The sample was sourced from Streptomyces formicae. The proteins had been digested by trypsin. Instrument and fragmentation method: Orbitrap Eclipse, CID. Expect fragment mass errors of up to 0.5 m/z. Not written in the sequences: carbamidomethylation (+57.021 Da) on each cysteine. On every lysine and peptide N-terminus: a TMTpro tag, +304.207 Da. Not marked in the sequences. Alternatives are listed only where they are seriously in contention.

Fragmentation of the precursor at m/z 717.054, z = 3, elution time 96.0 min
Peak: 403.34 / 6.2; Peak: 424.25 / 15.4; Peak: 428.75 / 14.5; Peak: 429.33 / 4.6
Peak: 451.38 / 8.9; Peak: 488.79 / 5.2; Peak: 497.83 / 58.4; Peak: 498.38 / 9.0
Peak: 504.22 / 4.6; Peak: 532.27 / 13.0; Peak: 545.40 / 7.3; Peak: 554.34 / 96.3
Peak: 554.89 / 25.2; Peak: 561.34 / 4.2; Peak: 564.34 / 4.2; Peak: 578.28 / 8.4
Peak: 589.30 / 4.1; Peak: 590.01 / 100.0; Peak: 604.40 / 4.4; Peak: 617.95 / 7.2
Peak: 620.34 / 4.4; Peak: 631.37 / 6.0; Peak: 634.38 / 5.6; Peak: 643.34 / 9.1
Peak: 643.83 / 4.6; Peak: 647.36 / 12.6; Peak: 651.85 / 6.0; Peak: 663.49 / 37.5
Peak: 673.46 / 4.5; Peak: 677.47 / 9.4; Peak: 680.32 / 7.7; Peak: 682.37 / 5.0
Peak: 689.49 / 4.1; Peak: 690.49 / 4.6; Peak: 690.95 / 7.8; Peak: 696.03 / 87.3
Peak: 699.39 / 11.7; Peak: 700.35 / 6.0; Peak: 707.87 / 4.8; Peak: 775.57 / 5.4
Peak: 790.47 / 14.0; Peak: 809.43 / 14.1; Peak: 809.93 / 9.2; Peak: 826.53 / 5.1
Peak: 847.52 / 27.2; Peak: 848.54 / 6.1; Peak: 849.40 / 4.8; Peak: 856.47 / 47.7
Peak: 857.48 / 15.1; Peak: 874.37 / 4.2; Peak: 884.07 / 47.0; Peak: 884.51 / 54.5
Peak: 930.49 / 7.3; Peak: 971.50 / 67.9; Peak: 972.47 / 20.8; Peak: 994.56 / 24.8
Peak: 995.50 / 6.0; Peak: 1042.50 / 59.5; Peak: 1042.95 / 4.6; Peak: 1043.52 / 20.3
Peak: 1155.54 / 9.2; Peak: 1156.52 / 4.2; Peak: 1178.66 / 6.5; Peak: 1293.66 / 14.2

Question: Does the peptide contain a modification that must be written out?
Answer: Nope.

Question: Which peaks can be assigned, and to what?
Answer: 403.34 y(3), 532.27 y(4), 631.37 y(5), 856.47 y(7), 428.75 y(7)++, 971.50 y(8), 1042.50 y(9), 1155.54 y(10), 578.28 y(10)++, 651.85 y(11)++, 680.32 y(12)++, 620.34 b(3), 677.47 b(4), 790.47 b(5), 847.52 b(6), 424.25 b(6)++, 994.56 b(7), 497.83 b(7)++, 554.34 b(8)++, 1178.66 b(9), 590.01 b(9)++, 1293.66 b(10), 647.36 b(10)++, 696.03 b(11)++, 809.43 b(13)++, 930.49 b(15)++, 545.40 b(8)-H2O++, 848.54 b(6) M+1, 857.48 y(7) M+1, 972.47 y(8) M+1, 995.50 b(7) M+1, 1156.52 y(10) M+1

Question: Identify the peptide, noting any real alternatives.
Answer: DSLGLGFLADPQVELDR (prob. 99%)

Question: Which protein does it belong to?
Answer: Putative secreted peptidase (KY5_2507c, A0A291Q7P9), residues 662 to 678.

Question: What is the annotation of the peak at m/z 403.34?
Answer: The ion observed at m/z 403.34 is y(3). It represents the last 3 residues (LDR), charge 1+.

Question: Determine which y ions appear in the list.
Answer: y3, y4, y5, y7, y8, y9, y10, y11 and y12.

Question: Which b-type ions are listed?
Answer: b3, b4, b5, b6, b7, b8, b9, b10, b11, b13 and b15.